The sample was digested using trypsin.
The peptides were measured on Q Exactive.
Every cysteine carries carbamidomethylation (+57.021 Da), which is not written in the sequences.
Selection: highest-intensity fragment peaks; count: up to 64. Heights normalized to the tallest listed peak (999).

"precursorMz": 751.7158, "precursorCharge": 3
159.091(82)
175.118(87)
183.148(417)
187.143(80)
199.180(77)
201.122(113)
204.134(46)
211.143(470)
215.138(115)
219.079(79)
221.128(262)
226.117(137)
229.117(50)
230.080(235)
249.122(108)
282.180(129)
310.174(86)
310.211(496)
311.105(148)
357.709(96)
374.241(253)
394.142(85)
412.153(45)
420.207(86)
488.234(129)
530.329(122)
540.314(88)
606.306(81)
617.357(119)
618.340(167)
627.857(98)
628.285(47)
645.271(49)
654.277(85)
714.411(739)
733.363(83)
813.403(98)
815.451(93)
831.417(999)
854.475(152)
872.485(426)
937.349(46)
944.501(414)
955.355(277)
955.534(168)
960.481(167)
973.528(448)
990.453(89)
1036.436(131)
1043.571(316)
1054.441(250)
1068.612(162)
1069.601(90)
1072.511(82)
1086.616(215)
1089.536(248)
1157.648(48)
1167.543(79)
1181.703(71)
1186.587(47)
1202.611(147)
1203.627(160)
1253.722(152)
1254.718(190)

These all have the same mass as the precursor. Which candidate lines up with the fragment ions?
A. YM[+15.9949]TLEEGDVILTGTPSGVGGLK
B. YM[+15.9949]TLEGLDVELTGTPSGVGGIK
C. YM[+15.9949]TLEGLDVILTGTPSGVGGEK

The peptide is YM[+15.9949]TLEEGDVILTGTPSGVGGLK (A). Compare the matched b and y ions: 15 for A, 13 for B and 4 for C.

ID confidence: 99%
Assignments: {"311.105": "b2", "357.709": "y8(2+)", "374.241": "y4", "394.142": "b3-H2O", "412.153": "b3", "530.329": "y6", "617.357": "y7", "654.277": "b5", "714.411": "y8", "815.451": "y9", "854.475": "y10-H2O", "872.485": "y10", "937.349": "b8-H2O", "955.355": "b8", "955.534": "y11-H2O", "973.528": "y11", "1036.436": "b9-H2O", "1054.441": "b9", "1068.612": "y12-H2O", "1069.601": "y12-NH3", "1086.616": "y12", "1167.543": "b10", "1181.703": "y13-H2O"}